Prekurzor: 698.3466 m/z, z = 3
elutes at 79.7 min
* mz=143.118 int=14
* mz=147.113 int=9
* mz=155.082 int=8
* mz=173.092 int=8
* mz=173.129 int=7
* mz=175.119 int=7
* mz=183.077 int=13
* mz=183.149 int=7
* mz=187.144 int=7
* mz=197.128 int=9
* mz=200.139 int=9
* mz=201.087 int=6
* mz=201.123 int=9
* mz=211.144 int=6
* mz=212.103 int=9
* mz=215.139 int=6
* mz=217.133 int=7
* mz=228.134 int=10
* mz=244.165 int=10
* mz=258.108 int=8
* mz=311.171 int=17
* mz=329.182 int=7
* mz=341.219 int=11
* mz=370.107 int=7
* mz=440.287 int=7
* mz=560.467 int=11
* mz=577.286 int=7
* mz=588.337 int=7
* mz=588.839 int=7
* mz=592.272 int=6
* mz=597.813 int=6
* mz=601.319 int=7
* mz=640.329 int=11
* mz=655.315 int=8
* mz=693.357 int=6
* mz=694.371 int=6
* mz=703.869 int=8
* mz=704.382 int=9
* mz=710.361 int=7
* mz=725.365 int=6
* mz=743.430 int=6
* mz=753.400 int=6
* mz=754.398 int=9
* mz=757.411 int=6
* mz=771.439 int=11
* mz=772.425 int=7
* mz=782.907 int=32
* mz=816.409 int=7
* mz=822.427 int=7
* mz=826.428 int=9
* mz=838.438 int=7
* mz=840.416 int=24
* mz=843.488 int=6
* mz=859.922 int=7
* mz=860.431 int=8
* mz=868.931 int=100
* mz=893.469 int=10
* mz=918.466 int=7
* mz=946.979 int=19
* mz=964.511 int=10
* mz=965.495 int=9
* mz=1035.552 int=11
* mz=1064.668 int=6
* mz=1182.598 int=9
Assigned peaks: 175.12 y1; 710.36 y6; 588.34 y10++; 703.87 y12++; 754.40 y13++; 782.91 y14++; 840.42 y15++; 868.93 y16++; 918.47 y17++; 946.98 y18++; 201.09 b2; 258.11 b3; 859.92 y16-H2O++; 183.08 b2-H2O; 173.09 a2; 183.15 int(LP-CO); 197.13 int(PV); 211.14 int(LP); 228.13 int(AGV); 588.84 y10++ iso1
Proposed peptides:
1) EAGVGN[Deamidated]GTC[Carbamidomethyl]APVRLPFSGFR	0.99
PTMs: deamidation on N6 and carbamidomethylation on C9 | Precursor mass error: +0.9 ppm | Intensity explained: 46% | Protein's organism: Homo sapiens | Measured neutral mass: 2092.018 Da

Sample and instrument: Sample species: Homo sapiens. Sample conditions: strain: NB4; material: cells; medium: RPMI-1640; method: label-free nanoLC-MS/MS, Q Exactive, Top10 HCD. The digest was prepared with trypsin. Acquired with HCD fragmentation.